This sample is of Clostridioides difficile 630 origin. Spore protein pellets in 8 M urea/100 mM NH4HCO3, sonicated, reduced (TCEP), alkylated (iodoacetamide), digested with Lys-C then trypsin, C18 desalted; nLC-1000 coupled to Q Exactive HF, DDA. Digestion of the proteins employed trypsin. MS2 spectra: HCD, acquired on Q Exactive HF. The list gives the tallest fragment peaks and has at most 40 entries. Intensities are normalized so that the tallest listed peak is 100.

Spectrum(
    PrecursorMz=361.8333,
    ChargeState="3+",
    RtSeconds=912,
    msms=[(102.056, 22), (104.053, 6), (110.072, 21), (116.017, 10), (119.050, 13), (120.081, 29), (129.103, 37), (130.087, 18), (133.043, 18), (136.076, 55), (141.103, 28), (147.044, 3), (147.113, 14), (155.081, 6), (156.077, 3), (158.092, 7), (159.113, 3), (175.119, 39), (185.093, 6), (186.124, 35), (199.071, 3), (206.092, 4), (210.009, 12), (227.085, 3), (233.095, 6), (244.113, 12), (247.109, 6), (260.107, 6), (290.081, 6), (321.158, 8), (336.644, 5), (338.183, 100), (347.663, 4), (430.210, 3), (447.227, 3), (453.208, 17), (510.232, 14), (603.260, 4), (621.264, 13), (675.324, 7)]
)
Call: [+57.0215]-KVC[+57.0215]EGDYR (confidence 45%); K[+57.0215]VC[+57.0215]EGDYR (confidence 35%); something else (confidence 20%)
Identified fragments, taking the likeliest candidate: 102.06 -> imm(E); 133.04 -> imm(C(cam)); 136.08 -> imm(Y); 158.09 -> y1-NH3; 175.12 -> y1; 186.12 -> b1; 247.11 -> y4-NH3++; 260.11 -> int VC[+57.0215]; 290.08 -> int C[+57.0215]E; 321.16 -> y2-NH3; 338.18 -> y2; 453.21 -> y3; 510.23 -> y4; 621.26 -> y5-H2O